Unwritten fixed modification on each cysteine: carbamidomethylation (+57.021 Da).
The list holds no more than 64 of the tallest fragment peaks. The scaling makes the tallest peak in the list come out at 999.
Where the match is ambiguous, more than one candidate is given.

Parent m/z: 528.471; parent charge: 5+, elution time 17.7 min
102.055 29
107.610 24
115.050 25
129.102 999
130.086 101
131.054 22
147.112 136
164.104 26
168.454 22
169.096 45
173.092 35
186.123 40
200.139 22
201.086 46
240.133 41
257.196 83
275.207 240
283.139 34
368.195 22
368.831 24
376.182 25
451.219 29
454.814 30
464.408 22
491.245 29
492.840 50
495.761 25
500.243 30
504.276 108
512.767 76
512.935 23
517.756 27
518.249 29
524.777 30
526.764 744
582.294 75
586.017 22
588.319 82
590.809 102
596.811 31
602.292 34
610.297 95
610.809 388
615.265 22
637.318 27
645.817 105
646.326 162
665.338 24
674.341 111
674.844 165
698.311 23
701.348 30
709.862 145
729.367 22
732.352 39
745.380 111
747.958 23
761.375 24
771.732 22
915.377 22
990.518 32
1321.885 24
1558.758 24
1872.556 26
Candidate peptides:
  KAEGGGGGGRPGAPAAGDGKTEQKGGDKK (0.90)
Modified residues: none; Molecular formula: C107H180N38O40; Calculated mass: 2637.3219 Da; Species: Homo sapiens; Stretches of unproven order: K1-A2, E3-G6, G7-G12, G19-K20, T21-K24, G25-D27
Interpreted peaks: [(102.06, "E immonium"), (115.05, "internal GG"), (129.10, "y1-H2O"), (130.09, "y1-NH3"), (147.11, "y1"), (169.10, "internal AP"), (173.09, "internal AE-CO"), (186.12, "internal GK"), (200.14, "b2"), (201.09, "internal AE"), (240.13, "internal APA"), (257.20, "y2-H2O"), (275.21, "y2"), (368.20, "b4-H2O"), (491.25, "b12^2+"), (495.76, "y9^2+"), (500.24, "b6"), (504.28, "y5"), (517.76, "b13-H2O^2+"), (518.25, "b13-NH3^2+"), (526.76, "b13^2+"), (588.32, "y11^2+"), (602.29, "b15-NH3^2+"), (610.81, "b15^2+"), (637.32, "b16-H2O^2+"), (646.33, "b16^2+"), (665.34, "y13-H2O^2+"), (674.34, "y13^2+"), (674.84, "b17^2+"), (701.35, "y14-NH3^2+"), (709.86, "y14^2+"), (732.35, "b18^2+"), (745.38, "y15^2+"), (990.52, "y9")]

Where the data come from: Sample organism: Homo sapiens. Proteins were subjected to digestion with trypsin. Fragmentation | HCD.